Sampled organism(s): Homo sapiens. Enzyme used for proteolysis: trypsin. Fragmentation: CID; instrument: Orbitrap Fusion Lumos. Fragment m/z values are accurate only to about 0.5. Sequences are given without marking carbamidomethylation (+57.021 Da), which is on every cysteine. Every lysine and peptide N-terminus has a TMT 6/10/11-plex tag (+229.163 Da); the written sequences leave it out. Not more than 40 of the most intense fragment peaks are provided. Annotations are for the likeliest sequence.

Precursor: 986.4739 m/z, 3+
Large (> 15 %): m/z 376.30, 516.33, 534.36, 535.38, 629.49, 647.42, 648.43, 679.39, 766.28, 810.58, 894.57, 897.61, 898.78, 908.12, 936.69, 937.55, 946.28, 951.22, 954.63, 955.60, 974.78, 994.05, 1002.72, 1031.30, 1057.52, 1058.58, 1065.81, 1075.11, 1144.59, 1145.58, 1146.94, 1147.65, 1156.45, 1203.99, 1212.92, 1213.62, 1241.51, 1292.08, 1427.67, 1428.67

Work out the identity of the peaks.
  376.30 y1+
  534.36 y3+
  647.42 y4+
  810.58 y5+
  897.61 y6+
  954.63 y7+
  951.22 y15++
  516.33 b3+
  679.39 b4+
  894.57 b6+
  1057.52 b7+
  1144.59 b8+
  1427.67 b10+
  946.28 b14++
  1002.72 b15++
  1031.30 b16++
  1156.45 b18++
  1212.92 b19++
  629.49 y4-H2O+
  1146.94 b18-H2O++
  1213.62 a9+
  766.28 b5+ or y12++
  1241.51 b9+ or b20++
  535.38 y3+ isotope
  648.43 y4+ isotope
  955.60 y7+ isotope
  1058.58 b7+ isotope
  1145.58 b8+ isotope
  1428.67 b10+ isotope

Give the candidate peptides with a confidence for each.
* GNDYSQYSPWSCDTIGSYIGTK (firm)

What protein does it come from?
Roquin-1 (RC3H1, Q5TC82), residues 804 to 825.

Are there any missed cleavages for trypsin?
None.